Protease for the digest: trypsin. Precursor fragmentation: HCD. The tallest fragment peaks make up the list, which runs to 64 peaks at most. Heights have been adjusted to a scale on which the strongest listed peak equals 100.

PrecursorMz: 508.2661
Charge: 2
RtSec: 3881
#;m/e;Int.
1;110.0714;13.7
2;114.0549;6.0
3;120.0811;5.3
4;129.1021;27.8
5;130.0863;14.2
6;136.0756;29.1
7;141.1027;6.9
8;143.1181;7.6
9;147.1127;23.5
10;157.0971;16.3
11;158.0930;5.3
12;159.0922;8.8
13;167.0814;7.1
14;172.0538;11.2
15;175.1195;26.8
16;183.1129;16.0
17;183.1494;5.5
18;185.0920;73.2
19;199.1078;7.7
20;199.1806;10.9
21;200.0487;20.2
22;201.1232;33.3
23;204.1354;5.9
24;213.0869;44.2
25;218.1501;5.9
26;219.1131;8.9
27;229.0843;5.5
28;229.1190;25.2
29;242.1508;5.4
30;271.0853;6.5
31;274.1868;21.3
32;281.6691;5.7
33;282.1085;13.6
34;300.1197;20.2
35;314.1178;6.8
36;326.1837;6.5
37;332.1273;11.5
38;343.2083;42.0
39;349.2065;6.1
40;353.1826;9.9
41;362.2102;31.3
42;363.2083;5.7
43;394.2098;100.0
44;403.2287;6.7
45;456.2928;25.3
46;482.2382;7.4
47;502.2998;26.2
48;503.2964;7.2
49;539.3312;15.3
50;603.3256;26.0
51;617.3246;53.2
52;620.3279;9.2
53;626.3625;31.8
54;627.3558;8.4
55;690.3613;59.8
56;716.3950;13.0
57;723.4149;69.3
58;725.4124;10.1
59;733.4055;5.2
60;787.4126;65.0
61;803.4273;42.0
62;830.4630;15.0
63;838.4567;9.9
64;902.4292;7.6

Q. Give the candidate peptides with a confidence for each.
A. IDPSM(+15.99)LPAR (prob. 0.99)

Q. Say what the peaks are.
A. {"158.0930": "y1-NH3+", "175.1195": "y1+", "201.1232": "a2+", "229.1190": "b2+", "282.1085": "int(DPS-H2O)", "300.1197": "int(DPS)", "314.1178": "int(PSM(+15.99)-H2O)", "326.1837": "y3-NH3+", "332.1273": "int(PSM(+15.99))", "343.2083": "y3+", "362.2102": "y7-CH4SO++", "394.2098": "y7++", "456.2928": "y4+", "539.3312": "y5-CH4SO+", "603.3256": "y5+", "626.3625": "y6-CH4SO+", "690.3613": "y6+", "723.4149": "y7-CH4SO+", "787.4126": "y7+", "902.4292": "y8+"}

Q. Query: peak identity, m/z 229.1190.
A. It is b2+ at m/z 229.1190: the first 2 residues (ID), charge 1+.